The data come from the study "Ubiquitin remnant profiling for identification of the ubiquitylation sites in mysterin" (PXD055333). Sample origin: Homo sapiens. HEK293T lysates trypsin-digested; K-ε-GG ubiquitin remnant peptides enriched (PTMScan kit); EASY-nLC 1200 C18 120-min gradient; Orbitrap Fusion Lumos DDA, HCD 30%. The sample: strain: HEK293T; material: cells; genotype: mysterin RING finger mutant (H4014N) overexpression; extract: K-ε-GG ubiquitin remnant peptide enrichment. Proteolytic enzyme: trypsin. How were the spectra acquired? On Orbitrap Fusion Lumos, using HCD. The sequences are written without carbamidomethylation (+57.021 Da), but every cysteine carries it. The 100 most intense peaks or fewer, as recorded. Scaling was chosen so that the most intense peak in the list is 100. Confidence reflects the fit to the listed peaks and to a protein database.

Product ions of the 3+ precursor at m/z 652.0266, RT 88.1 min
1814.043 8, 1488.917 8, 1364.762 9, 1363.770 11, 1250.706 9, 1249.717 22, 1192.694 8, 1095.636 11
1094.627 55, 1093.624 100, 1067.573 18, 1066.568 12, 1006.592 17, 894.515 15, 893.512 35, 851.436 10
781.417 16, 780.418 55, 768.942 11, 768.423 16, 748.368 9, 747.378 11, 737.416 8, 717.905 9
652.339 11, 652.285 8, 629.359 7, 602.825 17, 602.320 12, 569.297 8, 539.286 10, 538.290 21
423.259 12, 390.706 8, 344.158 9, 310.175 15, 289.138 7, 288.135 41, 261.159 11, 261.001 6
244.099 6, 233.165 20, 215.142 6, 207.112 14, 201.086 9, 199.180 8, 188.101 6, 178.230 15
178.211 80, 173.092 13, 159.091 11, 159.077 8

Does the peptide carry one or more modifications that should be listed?
Yes, modified as follows: a diglycine remnant of ubiquitin on K13.

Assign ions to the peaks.
1093.624 -> y_8, 1094.627 -> y_8 M+1, 780.418 -> y_5, 288.135 -> b_3-H2O, 893.512 -> y_6, 1249.717 -> y_10, 538.290 -> y_4, 233.165 -> int FI-CO, 1006.592 -> y_7, 768.423 -> y_13++, 781.417 -> y_5 M+1, 894.515 -> y_6 M+1, 310.175 -> y_2, 173.092 -> int TA, 423.259 -> y_3, 261.159 -> int FI, 1095.636 -> y_8 M+2, 1363.770 -> y_11, 1364.762 -> y_11 M+1, 344.158 -> int TANG, 717.905 -> y_12++, 159.077 -> b_2, 1192.694 -> y_9, 289.138 -> b_3-H2O M+1

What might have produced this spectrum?
ASFITANGVSLLK[GG]DLYK
Chance of being right: 99%